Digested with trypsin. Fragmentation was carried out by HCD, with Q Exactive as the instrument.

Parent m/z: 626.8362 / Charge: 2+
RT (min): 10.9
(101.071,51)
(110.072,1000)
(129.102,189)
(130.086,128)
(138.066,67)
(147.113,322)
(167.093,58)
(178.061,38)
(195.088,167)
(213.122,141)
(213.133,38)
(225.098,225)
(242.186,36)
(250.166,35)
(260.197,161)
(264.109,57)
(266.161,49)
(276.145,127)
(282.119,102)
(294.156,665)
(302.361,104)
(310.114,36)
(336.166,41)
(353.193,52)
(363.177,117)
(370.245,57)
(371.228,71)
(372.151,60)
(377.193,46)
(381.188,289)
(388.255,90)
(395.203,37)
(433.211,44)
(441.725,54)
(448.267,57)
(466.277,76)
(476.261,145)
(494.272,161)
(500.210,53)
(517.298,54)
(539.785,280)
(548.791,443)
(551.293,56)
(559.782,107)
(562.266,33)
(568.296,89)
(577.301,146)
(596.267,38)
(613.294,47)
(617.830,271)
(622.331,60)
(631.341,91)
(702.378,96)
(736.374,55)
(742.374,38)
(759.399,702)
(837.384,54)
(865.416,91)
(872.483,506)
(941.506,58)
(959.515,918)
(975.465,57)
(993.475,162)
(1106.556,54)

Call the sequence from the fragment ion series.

Precursor at m/z 626.8362 and 2+, hence neutral mass 1251.658 Da.

From the C-terminus, the y series, with water plus one proton (19.018) as its origin:
y1 147.113: +128.095 = K
y2 260.197: +113.084 = L/I
y3 388.255: +128.058 = Q
y4 517.298: +129.043 = E
y5 631.341: +114.043 = N
y6 702.378: +71.037 = A
y7 759.399: +57.021 = G
y8 872.483: +113.084 = L/I
y9 959.515: +87.032 = S
MH+ minus the last y ion: 293.15 = a gap (could be H + R, in either order)

In the b series, reading runs from the N-terminus and begins at a proton (1.007):
b(n) 294.156: +293.149 = a gap (could be H + R, in either order)
b(n) 381.188: +87.032 = S
b(n) 494.272: +113.084 = L/I
b(n) 551.293: +57.021 = G
b(n) 622.331: +71.038 = A
b(n) 736.374: +114.043 = N
b(n) 865.416: +129.042 = E
b(n) 993.475: +128.059 = Q
b(n) 1106.556: +113.081 = L/I
Interval from the last b ion to the full peptide (MH+ less H2O): 128.10 = K

That gives (293.149 Da)SLGANEQLK; these steps do not settle the rest. Read L as L or I.

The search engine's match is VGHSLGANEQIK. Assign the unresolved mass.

- VGH: calculated 293.149, observed 293.149
The peptide's calculated mass is 1251.657 Da.

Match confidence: secure
Assigned peaks: 101.071 -> immonium Q; 110.072 -> immonium H; 129.102 -> a2; 130.086 -> y1-NH3; 147.113 -> y1; 167.093 -> int GH-CO; 195.088 -> int GH; 225.098 -> int HS; 242.186 -> y2-H2O; 260.197 -> y2; 264.109 -> int GHS-H2O; 266.161 -> a3; 282.119 -> int GHS; 294.156 -> b3; 353.193 -> a4; 363.177 -> b4-H2O; 370.245 -> y3-H2O; 371.228 -> y3-NH3; 372.151 -> int NEQ; 381.188 -> b4; 388.255 -> y3; 395.203 -> int GHSL; 433.211 -> b9 2+; 466.277 -> a5; 476.261 -> b5-H2O; 494.272 -> b5; 517.298 -> y4; 539.785 -> y10-H2O 2+; 548.791 -> y10 2+; 551.293 -> b6; 568.296 -> y11-H2O 2+; 577.301 -> y11 2+; 617.830 -> parent-H2O 2+; 622.331 -> b7; 631.341 -> y5; 702.378 -> y6; 736.374 -> b8; 742.374 -> y7-NH3; 759.399 -> y7; 865.416 -> b9; 872.483 -> y8; 941.506 -> y9-H2O; 959.515 -> y9; 975.465 -> b10-H2O; 993.475 -> b10; 1106.556 -> b11